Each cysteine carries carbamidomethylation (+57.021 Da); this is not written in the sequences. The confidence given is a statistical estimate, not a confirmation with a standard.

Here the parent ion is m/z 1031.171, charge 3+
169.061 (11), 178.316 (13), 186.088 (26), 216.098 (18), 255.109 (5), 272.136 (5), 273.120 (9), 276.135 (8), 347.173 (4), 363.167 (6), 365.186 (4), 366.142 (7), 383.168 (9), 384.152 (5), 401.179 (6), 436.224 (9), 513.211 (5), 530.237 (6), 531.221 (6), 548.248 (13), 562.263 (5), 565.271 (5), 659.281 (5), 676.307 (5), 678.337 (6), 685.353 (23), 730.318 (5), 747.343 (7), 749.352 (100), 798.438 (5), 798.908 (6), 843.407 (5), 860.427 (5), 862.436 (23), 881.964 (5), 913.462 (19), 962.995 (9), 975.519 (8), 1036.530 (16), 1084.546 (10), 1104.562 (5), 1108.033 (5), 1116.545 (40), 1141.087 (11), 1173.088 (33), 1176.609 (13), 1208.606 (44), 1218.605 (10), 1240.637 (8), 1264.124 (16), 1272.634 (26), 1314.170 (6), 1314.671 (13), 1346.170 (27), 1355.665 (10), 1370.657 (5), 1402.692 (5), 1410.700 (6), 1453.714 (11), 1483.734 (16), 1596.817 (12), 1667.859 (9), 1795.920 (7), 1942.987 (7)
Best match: GQSQFQALCFVTQLQHNEIIPSEAM[+15.9949]AK (prob. 99%)
Chemical formula: C134H211N37O43S2; Calculated mass: 3090.4903 Da; Intensity explained: 90%; Bonds covered: 21 of 26; From protein: Out at first protein homolog (OAF, Q86UD1); Organism: Homo sapiens; Precursor neutral mass: 3090.491 Da; Residues whose order the peaks leave open: G1-Q2, T12-Q13, P21-S22, M25-K27
Labelled peaks: y3+ 365.186 | y4+ 436.224 | y5+ 565.271 | y7+ 749.352 | y8+ 862.436 | y9+ 975.519 | y10+ 1104.562 | y11+ 1218.605 | y12+ 1355.665 | y12++ 678.337 | y13+ 1483.734 | y14+ 1596.817 | y14++ 798.908 | y16++ 913.462 | y17++ 962.995 | y18++ 1036.530 | y19++ 1116.545 | y20++ 1173.088 | y21++ 1208.606 | y22++ 1272.634 | y23++ 1346.170 | y25++ 1453.714 | b2+ 186.088 | b3+ 273.120 | b4+ 401.179 | b5+ 548.248 | b6+ 676.307 | b7+ 747.343 | b8+ 860.427 | b22++ 1264.124 | y3-H2O+ 347.173 | y7-CH4SO+ 685.353 | y8-CH4SO+ 798.438 | y19-CH4SO++ 1084.546 | y19-NH3++ 1108.033 | y20-CH4SO++ 1141.087 | y21-CH4SO++ 1176.609 | y22-CH4SO++ 1240.637 | y23-CH4SO++ 1314.170 | b2-NH3+ 169.061 | b3-H2O+ 255.109 | b4-H2O+ 383.168 | b4-NH3+ 384.152 | b5-H2O+ 530.237 | b5-NH3+ 531.221 | b6-NH3+ 659.281 | b7-NH3+ 730.318 | b8-NH3+ 843.407 | internal QS 216.098 | internal QF 276.135 | internal SQF 363.167 | y23-CH4SO++ iso1 1314.671

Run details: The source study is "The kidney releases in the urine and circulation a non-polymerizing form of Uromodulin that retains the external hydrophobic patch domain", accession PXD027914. Taxonomy: Homo sapiens. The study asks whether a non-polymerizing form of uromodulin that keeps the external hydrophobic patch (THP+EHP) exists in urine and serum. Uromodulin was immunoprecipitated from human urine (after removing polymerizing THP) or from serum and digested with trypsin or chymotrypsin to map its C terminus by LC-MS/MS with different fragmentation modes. Conditions of this sample: method: Orbitrap Fusion Lumos, trypsin digest, EThcD. Protease for the digest: trypsin. The experiment used HCD for fragmentation.